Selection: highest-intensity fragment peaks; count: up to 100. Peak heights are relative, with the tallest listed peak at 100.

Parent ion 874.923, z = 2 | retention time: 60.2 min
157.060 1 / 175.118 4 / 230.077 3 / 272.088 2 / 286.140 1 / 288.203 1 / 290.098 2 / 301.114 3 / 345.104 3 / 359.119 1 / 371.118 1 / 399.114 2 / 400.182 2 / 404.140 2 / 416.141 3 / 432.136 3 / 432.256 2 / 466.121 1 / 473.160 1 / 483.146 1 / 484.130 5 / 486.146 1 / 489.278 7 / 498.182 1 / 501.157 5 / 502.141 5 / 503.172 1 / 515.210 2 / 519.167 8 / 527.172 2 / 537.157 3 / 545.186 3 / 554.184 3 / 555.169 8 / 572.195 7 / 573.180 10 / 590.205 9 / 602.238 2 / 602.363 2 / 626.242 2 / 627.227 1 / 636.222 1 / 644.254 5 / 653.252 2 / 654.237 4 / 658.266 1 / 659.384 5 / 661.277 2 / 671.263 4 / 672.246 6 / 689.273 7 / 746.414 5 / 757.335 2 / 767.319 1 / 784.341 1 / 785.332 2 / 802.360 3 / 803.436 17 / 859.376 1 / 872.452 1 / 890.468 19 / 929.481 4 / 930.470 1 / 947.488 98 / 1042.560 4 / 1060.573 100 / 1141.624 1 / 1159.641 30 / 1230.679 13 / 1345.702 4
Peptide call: SSDNDAVLGSGSGLGGSLR
ID confidence: almost certain, 99%
Modified residues: none
Backbone bonds with an ion: 15 of 18
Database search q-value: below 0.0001
From protein: Translation initiation factor IF-2, chloroplastic (KIW84_010146, A0A9D4YJ53)
Residues: 106-124
Neutral mass: 1747.831 Da
Assigned peaks:
b2-H2O	157.060
y1	175.118
internal DN	230.077
b3-H2O	272.088
internal DAV	286.140
y2	288.203
b3	290.098
internal NDA	301.114
internal DND	345.104
internal NDAV	400.182
b4	404.140
internal DNDA	416.141
internal SDND	432.136
y4	432.256
y5	489.278
b5-H2O	501.157
b5-NH3	502.141
b5	519.167
b6-H2O	572.195
b6-NH3	573.180
b6	590.205
y6	602.363
y7	659.384
a7	661.277
b7-H2O	671.263
b7-NH3	672.246
b7	689.273
y8	746.414
b8-H2O	784.341
b8-NH3	785.332
b8	802.360
y9	803.436
b9	859.376
y10-H2O	872.452
y10	890.468
y11-H2O	929.481
y11-NH3	930.470
y11	947.488
y12-H2O	1042.560
y12	1060.573
y13-H2O	1141.624
y13	1159.641
y14	1230.679
y15	1345.702

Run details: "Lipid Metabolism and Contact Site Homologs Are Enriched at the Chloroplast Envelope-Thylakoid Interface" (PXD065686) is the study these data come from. The material is from Lathyrus oleraceus. Cleaved with trypsin. What were the spectra measured on? Orbitrap Eclipse.